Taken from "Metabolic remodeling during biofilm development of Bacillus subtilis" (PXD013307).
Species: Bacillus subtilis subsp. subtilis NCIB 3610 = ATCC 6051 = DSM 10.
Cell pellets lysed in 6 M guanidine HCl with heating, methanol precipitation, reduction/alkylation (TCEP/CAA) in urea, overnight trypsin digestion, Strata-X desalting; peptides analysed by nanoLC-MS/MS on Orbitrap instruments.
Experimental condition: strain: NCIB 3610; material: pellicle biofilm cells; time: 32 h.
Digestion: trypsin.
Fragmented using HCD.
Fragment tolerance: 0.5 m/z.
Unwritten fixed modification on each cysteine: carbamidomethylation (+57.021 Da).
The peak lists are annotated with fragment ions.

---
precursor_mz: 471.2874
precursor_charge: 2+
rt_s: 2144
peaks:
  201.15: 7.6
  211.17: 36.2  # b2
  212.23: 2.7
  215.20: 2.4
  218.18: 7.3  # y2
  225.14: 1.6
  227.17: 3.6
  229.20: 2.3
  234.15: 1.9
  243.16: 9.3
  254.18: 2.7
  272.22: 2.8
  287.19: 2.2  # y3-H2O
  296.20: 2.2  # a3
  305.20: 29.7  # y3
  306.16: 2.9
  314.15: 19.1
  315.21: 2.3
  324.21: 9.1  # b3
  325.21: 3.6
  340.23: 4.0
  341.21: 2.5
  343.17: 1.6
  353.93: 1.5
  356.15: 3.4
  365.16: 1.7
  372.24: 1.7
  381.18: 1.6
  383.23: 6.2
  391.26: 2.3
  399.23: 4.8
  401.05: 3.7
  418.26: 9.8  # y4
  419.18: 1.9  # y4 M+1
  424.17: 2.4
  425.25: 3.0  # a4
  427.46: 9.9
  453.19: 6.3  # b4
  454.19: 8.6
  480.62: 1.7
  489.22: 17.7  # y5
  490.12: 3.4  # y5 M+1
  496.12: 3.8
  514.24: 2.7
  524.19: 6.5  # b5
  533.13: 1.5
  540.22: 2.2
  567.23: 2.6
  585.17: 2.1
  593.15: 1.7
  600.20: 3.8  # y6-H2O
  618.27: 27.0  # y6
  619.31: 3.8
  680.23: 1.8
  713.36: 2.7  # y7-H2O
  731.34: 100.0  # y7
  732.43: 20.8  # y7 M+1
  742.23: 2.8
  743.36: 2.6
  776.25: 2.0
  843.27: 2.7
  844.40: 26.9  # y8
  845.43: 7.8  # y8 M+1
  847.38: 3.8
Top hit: PILEAISAK - confident, 99%
Mods: none; Chemical formula: C43H76N10O13; Bonds covered: 7 of 8; Protein's organism: Bacillus subtilis; Measured neutral mass: 940.560 Da; Residues whose order the peaks leave open: A8-K9